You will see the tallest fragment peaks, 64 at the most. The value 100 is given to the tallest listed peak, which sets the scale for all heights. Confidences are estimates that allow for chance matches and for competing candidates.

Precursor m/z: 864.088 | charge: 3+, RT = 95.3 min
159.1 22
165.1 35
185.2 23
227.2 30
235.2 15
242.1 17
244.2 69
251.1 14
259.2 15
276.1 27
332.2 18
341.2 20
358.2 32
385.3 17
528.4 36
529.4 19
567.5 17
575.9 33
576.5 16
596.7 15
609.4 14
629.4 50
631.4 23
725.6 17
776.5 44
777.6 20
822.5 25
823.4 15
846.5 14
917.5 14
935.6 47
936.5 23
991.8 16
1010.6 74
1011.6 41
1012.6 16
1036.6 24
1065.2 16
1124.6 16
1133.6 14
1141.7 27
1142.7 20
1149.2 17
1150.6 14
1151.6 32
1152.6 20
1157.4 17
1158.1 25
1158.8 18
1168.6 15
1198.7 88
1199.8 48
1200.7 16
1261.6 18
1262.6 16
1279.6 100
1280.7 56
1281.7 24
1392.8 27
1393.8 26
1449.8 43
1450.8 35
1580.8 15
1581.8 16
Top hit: T[Formyl]PGTWNHITDQIGMFSFTGLNPK
P(correct): 0.30
Runners-up: [Formyl]-TPGTWNHITDQIGMFSFTGLNPK (prob. 0.25); TPGT[Formyl]WNHITDQIGMFSFTGLNPK (prob. 0.10)
The peaks do not settle the modification site.
Neutral mass: 2589.242 Da
Peak annotations for the first candidate:
244.2 → y2 +PK
358.2 → y3 +N
528.4 → y5 +GL
629.4 → y6 +T
776.5 → y7 +F
1010.6 → y9 +FS
1141.7 → y10 +M
1198.7 → y11 +G
227.2 → b2 +T[Formyl]P
385.3 → b4 +GT
822.5 → b7 +WNH
935.6 → b8 +I
1036.6 → b9 +T
1151.6 → b10 +D
576.5 → b10(2+)
1279.6 → b11 +Q
1392.8 → b12 +I
1449.8 → b13 +G
725.6 → b13(2+)
1580.8 → b14 +M
341.2 → y3-17
846.5 → y8-17
1124.6 → y10-17
917.5 → b8-18
1133.6 → b10-18
1261.6 → b11-18
631.4 → b11-18(2+)
159.1 → immonium W
777.6 → y7 isotope
823.4 → b7 isotope
936.5 → b8 isotope
1011.6 → y9 isotope
1142.7 → y10 isotope
1152.6 → b10 isotope
1199.8 → y11 isotope
1262.6 → b11-18 isotope
1280.7 → b11 isotope
1393.8 → b12 isotope
1450.8 → b13 isotope
1581.8 → b14 isotope

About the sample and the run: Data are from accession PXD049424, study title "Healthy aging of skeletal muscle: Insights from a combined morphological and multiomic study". Material from Homo sapiens was analysed. Conditions of this sample: material: skeletal muscle biopsy; clinical group: healthy (no neuromuscular disorder); extract: whole tissue protein lysate, tryptic digest. enzyme=trypsin. Instrument and fragmentation method: Orbitrap Fusion Lumos, HCD. Fragment m/z values are accurate only to about 0.5.